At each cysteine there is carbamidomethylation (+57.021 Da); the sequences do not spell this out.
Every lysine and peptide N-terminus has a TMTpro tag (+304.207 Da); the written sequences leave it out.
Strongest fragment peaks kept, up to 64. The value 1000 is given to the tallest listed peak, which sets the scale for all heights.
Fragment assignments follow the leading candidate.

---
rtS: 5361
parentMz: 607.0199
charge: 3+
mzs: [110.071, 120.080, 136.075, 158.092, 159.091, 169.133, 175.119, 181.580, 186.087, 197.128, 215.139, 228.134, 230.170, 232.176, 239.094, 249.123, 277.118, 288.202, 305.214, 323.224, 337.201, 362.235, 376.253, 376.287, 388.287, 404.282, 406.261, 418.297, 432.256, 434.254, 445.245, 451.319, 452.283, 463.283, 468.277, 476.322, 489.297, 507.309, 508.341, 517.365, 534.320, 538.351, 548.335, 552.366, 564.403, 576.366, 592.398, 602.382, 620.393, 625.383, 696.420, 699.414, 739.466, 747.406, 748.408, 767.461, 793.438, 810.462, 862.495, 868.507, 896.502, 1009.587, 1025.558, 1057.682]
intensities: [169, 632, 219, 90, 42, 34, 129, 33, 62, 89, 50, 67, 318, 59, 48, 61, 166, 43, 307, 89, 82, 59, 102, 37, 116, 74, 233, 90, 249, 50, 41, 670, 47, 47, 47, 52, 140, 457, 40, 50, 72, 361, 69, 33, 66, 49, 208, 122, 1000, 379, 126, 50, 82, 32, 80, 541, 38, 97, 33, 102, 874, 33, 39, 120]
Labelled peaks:
451.319  y1+
538.351  y2+
625.383  y3+
696.420  y4+
810.462  y5+
406.261  b1+
507.309  b2+
620.393  b3+
767.461  b4+
896.502  b5+
1009.587  b6+
793.438  y5-NH3+
489.297  b2-H2O+
602.382  b3-H2O+
592.398  a3+
739.466  a4+
868.507  a5+
158.092  int NA-CO
186.087  int NA
197.128  int TI-H2O
215.139  int TI
228.134  int IN
249.123  int FE-CO
277.118  int FE
120.080  imm F
305.214  whole tag
Proposed sequence: TTIFEINASSK
ID confidence: very strong
Alternatives: none close
Modified residues: only the fixed ones
Error: -0.3 ppm
Bond coverage: 10 of 10
From protein: ATP-dependent RNA helicase DDX54 (Ddx54, Q8K4L0)
Location: 574-584
Observed mass: 1818.038 Da
Residues the ladder does not order: none

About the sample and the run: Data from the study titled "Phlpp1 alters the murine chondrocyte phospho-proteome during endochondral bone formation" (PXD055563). The origin of the sample is Mus musculus. Sample conditions: material: chondrocytes; extract: total protein (unenriched); fraction: 02. The digestion used trypsin. What were the spectra measured on? Orbitrap Fusion Lumos.